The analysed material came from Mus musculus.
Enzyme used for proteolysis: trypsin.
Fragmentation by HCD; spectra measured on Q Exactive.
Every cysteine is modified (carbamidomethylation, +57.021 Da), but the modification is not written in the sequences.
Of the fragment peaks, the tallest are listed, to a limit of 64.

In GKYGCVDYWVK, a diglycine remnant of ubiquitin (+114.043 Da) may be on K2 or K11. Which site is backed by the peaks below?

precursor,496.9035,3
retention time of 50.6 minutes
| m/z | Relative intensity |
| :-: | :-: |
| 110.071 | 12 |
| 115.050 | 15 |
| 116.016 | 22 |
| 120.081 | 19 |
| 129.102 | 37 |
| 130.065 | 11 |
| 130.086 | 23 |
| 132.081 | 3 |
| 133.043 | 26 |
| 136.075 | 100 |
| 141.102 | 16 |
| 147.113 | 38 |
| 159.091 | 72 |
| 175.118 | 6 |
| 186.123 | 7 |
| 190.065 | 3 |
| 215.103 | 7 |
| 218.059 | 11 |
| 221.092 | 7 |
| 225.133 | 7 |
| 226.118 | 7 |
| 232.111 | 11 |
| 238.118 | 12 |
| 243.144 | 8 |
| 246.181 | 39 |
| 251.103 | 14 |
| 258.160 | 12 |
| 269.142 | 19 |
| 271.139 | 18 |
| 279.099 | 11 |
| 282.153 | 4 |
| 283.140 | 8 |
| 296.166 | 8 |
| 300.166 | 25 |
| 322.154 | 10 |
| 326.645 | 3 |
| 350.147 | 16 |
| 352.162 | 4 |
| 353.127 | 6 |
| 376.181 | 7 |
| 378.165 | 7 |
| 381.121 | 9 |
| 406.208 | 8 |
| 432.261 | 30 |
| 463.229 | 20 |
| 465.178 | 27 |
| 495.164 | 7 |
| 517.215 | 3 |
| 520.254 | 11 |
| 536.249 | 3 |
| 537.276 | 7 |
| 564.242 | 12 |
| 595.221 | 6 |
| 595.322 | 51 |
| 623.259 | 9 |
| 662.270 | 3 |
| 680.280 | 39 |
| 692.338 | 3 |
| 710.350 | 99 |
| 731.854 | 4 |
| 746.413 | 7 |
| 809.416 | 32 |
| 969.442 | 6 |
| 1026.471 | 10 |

Answer: K2 (GK(gg)YGCVDYWVK). Agreement with y(2) at 246.181, y(4) at 595.322 and y(5) at 710.350 is found for K2 but not for K11.

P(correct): 99%
Fragment assignments: imm Y 136.075, y(5) 710.350, imm W 159.091, y(4) 595.322, y(2) 246.181, b(5) 680.280, y(1) 147.113, y(1)-H2O 129.102, y(6) 809.416, y(3) 432.261, int. DYW 465.178, imm C(cam) 133.043, b(2) 300.166, y(1)-NH3 130.086, b(3) 463.229, int. YW 350.147, int. DY-CO 251.103, int. VDYW 564.242, int. GC 218.059, b(4) 520.254, int. DY 279.099, y(8) 1026.471, int. YW-CO 322.154, int. YGC 381.121, int. K(gg)YGC 623.259, b(2)-NH3 283.140, int. K(gg)Y 406.208, int. VDY 378.165, int. YG 221.092, int. VD 215.103, y(7) 969.442, b(2)-H2O 282.153, b(5)-H2O 662.270, int. GC-CO 190.065, y(5)-H2O 692.338